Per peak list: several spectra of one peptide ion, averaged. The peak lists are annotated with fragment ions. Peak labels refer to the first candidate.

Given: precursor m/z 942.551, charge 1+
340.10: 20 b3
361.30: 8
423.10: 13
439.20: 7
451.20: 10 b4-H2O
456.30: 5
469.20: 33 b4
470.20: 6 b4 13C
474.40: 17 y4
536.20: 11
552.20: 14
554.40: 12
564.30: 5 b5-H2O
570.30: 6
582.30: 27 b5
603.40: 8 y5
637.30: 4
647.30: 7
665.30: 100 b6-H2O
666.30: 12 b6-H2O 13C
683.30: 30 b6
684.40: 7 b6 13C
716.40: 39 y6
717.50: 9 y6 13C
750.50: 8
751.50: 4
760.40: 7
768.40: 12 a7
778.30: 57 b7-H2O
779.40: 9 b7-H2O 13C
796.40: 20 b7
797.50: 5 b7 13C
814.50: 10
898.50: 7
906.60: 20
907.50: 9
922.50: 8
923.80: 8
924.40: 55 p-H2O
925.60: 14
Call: PELELTLK 99%
Mods: none
Molecular formula: C43H75N9O14
Theoretical neutral mass: 941.5433 Da
Taxon: Escherichia coli
Residues the ladder does not order: P1-E2

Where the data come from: Species: Escherichia coli. The data were collected using CID fragmentation. Expect fragment mass errors of up to 0.5 m/z.